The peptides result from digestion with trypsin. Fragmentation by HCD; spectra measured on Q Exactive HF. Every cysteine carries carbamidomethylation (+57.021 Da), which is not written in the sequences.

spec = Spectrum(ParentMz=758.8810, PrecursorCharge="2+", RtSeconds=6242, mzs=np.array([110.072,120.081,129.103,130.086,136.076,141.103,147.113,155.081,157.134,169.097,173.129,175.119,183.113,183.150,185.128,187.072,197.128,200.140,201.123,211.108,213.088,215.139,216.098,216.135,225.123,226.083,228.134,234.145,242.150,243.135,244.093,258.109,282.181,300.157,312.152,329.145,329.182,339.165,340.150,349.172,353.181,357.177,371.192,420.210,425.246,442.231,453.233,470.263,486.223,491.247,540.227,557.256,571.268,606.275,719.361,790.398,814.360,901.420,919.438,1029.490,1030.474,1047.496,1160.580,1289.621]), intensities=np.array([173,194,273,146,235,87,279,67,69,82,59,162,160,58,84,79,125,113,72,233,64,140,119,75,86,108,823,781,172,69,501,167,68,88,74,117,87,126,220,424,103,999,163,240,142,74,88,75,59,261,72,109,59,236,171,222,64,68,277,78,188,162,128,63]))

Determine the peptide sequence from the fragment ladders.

A neutral mass of 1515.747 Da follows from the precursor at m/z 758.8810 with charge 2+.

From the C-terminus, the y series, with water plus one proton (19.018) as its origin:
y1 147.113: +128.095 = K
y2 234.145: +87.032 = S
y3 349.172: +115.027 = possibly D
y4 420.210: +71.038 = A
y5 491.247: +71.037 = A
y6 606.275: +115.028 = D
y7 719.361: +113.086 = L/I
y8 790.398: +71.037 = A
y9 919.438: +129.040 = E
y10 1047.496: +128.058 = Q
y11 1160.580: +113.084 = L/I
y12 1289.621: +129.041 = E
Going from the last y ion to the whole peptide (MH+): 227.13 = a gap that could be A + R, or L/I + N, or Q + V

b series from the N-terminal end, starting value H+ (1.007):
b2 228.134: +227.127 = a gap that could be A + R, or L/I + N, or Q + V
b3 357.177: +129.043 = E
b4 470.263: +113.086 = L/I

What the steps support is <gap 227.127>ELQEALDAA<gap 115.027>SK; they leave the rest open. Read L as L or I.

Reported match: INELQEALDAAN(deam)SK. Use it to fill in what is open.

227.127: IN, 227.127 by calculation
115.027: N(deam), 115.027 by calculation
Total: 1515.742 Da calculated, 1515.747 Da from the precursor.

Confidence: almost certain, 99%
Ion assignments:
mz,ion
129.103,y1-H2O+
130.086,y1-NH3+
147.113,y1+
157.134,AL-CO internal
185.128,AL internal
187.072,DA internal
200.140,a2+
211.108,b2-NH3+
215.139,EL-CO internal
216.098,NE-CO internal
216.135,y2-H2O+
225.123,EL-H2O internal
226.083,NE-H2O internal
228.134,b2+
234.145,y2+
242.150,LQ internal
243.135,EL internal
244.093,NE internal
258.109,QE internal
300.157,ALD internal
329.145,QEA internal
329.182,a3+
339.165,b3-H2O+
340.150,b3-NH3+
349.172,y3+
353.181,ELQ-H2O internal
357.177,b3+
371.192,ELQ internal
420.210,y4+
442.231,LQEA internal
453.233,b4-NH3+
470.263,b4+
491.247,y5+
606.275,y6+
719.361,y7+
790.398,y8+
901.420,y9-H2O+
919.438,y9+
1029.490,y10-H2O+
1030.474,y10-NH3+
1047.496,y10+
1160.580,y11+
1289.621,y12+